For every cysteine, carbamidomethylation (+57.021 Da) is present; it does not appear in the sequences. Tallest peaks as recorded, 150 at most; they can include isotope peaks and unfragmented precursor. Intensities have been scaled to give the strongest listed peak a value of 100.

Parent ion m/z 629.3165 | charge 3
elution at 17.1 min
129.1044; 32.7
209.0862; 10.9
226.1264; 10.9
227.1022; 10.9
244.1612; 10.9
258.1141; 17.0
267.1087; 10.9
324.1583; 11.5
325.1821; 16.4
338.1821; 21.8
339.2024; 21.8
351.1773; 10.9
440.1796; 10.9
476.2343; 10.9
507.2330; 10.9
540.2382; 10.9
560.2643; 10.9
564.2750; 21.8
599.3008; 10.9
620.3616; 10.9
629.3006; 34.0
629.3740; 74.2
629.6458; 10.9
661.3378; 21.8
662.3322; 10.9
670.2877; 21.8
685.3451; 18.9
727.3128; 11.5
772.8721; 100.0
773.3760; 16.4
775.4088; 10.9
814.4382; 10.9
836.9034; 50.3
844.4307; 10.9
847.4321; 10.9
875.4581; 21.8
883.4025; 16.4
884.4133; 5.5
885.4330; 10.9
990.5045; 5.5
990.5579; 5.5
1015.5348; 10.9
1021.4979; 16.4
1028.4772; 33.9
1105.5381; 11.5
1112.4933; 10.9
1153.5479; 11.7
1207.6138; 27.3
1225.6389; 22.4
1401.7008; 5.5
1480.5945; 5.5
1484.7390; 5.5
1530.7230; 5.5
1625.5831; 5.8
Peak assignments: 227.10 PE internal, 324.16 PPE internal, 325.18 b3-NH3, 338.18 y2, 564.28 y4, 661.34 y5, 772.87 y13²⁺, 773.38 y13²⁺ 13C, 836.90 y14²⁺, 875.46 y7, 885.43 y15-NH3²⁺, 990.50 y8, 1105.54 y9, 1207.61 b11-H2O, 1225.64 b11, 1401.70 b13-H2O
Top candidate: VNKPGERDDTLPPEYR, almost certain
Modified residues: none | Monoisotopic mass: 1884.9330 Da | Stretches of unproven order: V1-N2, P4-R7, T10-L11, P13-E14, Y15-R16

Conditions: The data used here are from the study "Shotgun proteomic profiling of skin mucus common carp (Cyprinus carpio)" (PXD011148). Origin (species): Cyprinus carpio. Sample conditions: material: skin mucus; treatment: Ichthyophthirius multifiliis exposure by cohabitation; time: 1 day post-exposure; group: exposed 1 day. Digestion of the proteins employed trypsin. The instrument was TripleTOF 5600.